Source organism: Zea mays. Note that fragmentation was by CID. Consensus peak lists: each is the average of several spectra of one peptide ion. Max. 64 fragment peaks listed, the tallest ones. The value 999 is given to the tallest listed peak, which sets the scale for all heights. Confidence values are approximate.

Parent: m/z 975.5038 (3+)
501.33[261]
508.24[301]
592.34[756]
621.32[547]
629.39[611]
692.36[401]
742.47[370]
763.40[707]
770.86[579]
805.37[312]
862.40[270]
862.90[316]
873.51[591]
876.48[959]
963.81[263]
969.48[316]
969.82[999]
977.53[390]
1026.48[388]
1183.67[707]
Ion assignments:
y5	501.33
y7	629.39
y8	742.47
y9	873.51
y12	1183.67
y12^2	592.34
b5	508.24
b6	621.32
b7	692.36
b8	763.40
b9	876.48
b10	977.53
b15^2	770.86
b20^2	1026.48
b16-H2O^2	805.37
b17-H2O^2	862.40
parent-H2O^3	969.48
parent-NH3^3	969.82
b17-H2O^2 iso1	862.90
Ranking: {"HGDVVIAAITSC(+57.02)TNTSNPNVMLGAALVAK": 0.90}
Molecular formula: C124H210N36O41S2
Calculated monoisotopic mass: 2923.4896 Da